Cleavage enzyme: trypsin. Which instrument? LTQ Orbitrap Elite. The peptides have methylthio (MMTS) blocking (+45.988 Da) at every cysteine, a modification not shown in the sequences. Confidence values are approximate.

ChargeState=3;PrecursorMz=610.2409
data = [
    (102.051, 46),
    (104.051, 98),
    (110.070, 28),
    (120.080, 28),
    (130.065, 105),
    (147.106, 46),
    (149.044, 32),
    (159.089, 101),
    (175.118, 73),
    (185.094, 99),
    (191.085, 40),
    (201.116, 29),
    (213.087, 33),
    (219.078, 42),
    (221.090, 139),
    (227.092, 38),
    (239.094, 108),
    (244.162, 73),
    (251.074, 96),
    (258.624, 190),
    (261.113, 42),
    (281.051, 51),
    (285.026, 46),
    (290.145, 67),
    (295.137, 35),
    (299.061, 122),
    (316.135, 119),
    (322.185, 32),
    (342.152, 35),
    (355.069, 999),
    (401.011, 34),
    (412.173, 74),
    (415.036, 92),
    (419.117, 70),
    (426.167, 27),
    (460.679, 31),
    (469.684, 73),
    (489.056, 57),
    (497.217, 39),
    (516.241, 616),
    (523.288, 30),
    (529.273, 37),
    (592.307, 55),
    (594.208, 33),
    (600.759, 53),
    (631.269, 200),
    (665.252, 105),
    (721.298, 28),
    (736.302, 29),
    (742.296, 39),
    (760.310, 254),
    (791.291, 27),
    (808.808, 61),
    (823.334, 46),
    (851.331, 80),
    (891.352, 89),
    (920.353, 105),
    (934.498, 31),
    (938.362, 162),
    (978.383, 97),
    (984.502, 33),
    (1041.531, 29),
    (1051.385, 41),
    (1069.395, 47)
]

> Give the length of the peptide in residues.
15 amino acid residues.

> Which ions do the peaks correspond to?
175.118: y1+; 290.145: y2+; 516.241: y4+; 258.624: y4++; 631.269: y5+; 316.135: y5++; 760.310: y6+; 891.352: y7+; 978.383: y8+; 808.808: y13++; 213.087: b2+; 594.208: b5+; 665.252: b6+; 851.331: b7+; 426.167: b7++; 938.362: b8+; 469.684: b8++; 1069.395: b9+; 742.296: y6-H2O+; 920.353: b8-H2O+; 460.679: b8-H2O++; 1051.385: b9-H2O+; 185.094: a2+; 823.334: a7+; 191.085: internal SM-CO; 219.078: internal SM; 736.302: internal PEDHAW; 104.051: imm M; 110.070: imm H; 159.089: imm W

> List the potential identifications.
1. DPEDHAWSMEDPEDR, probability 0.99

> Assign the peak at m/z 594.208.
The ion at m/z 594.208 is b5+, corresponding to the first 5 residues (DPEDH), charge 1+.

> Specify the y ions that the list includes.
y1, y2, y4, y5, y6, y7, y8 and y13.

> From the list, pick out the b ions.
b2, b5, b6, b7, b8 and b9.

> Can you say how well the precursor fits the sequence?
The error is +0.1 ppm relative to the theoretical m/z of 610.2408.